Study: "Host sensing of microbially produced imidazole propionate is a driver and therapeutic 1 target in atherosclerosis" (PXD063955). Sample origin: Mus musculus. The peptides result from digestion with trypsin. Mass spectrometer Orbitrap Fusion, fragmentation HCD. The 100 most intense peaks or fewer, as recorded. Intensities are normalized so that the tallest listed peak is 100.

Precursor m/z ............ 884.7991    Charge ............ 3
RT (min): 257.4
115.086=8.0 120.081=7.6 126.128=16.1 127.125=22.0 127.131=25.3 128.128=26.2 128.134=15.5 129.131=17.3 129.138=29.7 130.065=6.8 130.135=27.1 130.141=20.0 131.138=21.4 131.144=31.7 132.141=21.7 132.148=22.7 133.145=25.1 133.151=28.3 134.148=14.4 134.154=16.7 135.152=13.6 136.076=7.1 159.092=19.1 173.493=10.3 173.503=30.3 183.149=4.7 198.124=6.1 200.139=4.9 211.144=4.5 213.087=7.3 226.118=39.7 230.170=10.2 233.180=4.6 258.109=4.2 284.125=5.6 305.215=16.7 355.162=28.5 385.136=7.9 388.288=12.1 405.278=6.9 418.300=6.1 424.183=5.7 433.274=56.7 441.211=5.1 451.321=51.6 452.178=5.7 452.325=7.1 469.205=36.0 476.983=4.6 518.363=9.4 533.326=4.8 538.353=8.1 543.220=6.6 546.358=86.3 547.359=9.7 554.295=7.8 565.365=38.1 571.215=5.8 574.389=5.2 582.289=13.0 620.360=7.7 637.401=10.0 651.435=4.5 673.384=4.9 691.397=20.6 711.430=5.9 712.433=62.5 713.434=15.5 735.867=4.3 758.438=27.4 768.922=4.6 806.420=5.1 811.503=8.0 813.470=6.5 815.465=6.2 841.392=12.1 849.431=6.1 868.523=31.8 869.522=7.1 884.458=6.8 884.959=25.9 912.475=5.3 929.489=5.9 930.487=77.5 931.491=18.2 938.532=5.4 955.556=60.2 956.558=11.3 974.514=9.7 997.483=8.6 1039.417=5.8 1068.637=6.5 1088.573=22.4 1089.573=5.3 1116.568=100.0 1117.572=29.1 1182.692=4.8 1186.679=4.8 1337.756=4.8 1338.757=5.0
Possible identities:
1) (+304.21)-QLPN(+0.98)GDWPQENISGVFNK(+304.21) (almost certain)
Monoisotopic mass: 2651.3841 Da
Precursor error: -3.2 ppm
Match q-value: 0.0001
Residues the ladder does not order: P3-N4, P8-E10
Ion assignments:
120.081 immonium F
126.128 reporter ion
127.125 reporter ion
127.131 reporter ion
128.128 reporter ion
128.134 reporter ion
129.131 reporter ion
129.138 reporter ion
130.135 reporter ion
130.141 reporter ion
131.138 reporter ion
131.144 reporter ion
132.141 reporter ion
132.148 reporter ion
133.145 reporter ion
133.151 reporter ion
134.148 reporter ion
134.154 reporter ion
135.152 reporter ion
159.092 immonium W
183.149 internal-LP-CO
198.124 internal-PQ-CO
211.144 internal-LP
213.087 internal-PN(+0.98)
226.118 internal-PQ
258.109 internal-QE
305.215 whole tag
355.162 internal-PQE
385.136 internal-PN(+0.98)GD
405.278 a1
433.274 b1
451.321 y1
452.325 y1 isotope
469.205 internal-PQEN
518.363 a2
546.358 b2
547.359 b2 isotope
565.365 y2
571.215 internal-PN(+0.98)GDW
582.289 internal-PQENI
712.433 y3
713.434 y3 isotope
758.438 b4
768.922 y11++
811.503 y4
815.465 b5
868.523 y5
869.522 y5 isotope
912.475 b6-H2O
930.487 b6
931.491 b6 isotope
938.532 y6-NH3
955.556 y6
956.558 y6 isotope
1068.637 y7
1088.573 a7
1089.573 a7 isotope
1116.568 b7
1117.572 b7 isotope
1182.692 y8